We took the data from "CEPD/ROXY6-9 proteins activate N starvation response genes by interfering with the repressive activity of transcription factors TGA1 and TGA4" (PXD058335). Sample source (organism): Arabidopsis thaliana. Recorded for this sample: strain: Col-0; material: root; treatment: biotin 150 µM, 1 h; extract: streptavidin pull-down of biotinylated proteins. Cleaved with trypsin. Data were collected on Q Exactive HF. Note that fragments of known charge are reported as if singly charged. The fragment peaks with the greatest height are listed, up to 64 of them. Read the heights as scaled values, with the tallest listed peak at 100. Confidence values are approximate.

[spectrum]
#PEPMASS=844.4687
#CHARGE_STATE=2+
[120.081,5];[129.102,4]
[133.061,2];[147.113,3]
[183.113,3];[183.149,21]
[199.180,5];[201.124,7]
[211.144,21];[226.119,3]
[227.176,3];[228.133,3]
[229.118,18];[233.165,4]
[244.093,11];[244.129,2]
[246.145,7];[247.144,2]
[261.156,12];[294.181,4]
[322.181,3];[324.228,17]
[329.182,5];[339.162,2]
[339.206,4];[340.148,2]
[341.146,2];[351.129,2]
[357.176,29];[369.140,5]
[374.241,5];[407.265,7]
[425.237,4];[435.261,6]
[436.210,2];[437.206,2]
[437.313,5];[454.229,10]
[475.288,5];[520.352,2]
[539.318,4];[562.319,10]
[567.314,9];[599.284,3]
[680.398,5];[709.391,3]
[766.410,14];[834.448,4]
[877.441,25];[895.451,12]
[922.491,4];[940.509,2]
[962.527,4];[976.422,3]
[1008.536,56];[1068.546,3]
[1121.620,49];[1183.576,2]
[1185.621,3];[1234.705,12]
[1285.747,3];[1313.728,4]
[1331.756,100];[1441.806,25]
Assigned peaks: 147.113 y1 +K | 261.156 y2 +N | 374.241 y3 +L | 475.288 y4 +T | 562.319 y5 +S | 709.391 y6 +F | 766.410 y7 +G | 895.451 y8 +T[Formyl] | 1008.536 y9 +L | 1121.620 y10 +I | 1234.705 y11 +I | 1331.756 y12 +P | 229.118 b2 +LD | 357.176 b3 +Q | 454.229 b4 +P | 567.314 b5 +I | 680.398 b6 +I | 129.102 y1-H2O | 244.129 y2-NH3 | 877.441 y8-H2O | 1441.806 y13-H2O | 340.148 b3-NH3 | 437.206 b4-NH3 | 962.527 b9-NH3 | 201.124 a2 | 329.182 a3 | 539.318 a5 | 183.149 internal PI-CO | 199.180 internal II-CO | 211.144 internal PI | 226.119 internal QP | 227.176 internal II | 228.133 internal LN | 244.093 internal DQ | 324.228 internal PII | 339.206 internal QPI | 341.146 internal DQP | 437.313 internal PIIL | 120.081 immonium F
Top candidate: LDQPIILT[Formyl]GFSTLNK
Chance of being right: 0.90
PTMs: formylation on T8
Formula: C77H126N18O24
Theoretical neutral mass: 1686.9192 Da
Error: +2.1 ppm
Bond coverage: 13 of 14
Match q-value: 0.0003
Measured neutral mass: 1686.923 Da
Order not shown by the fragments: L1-D2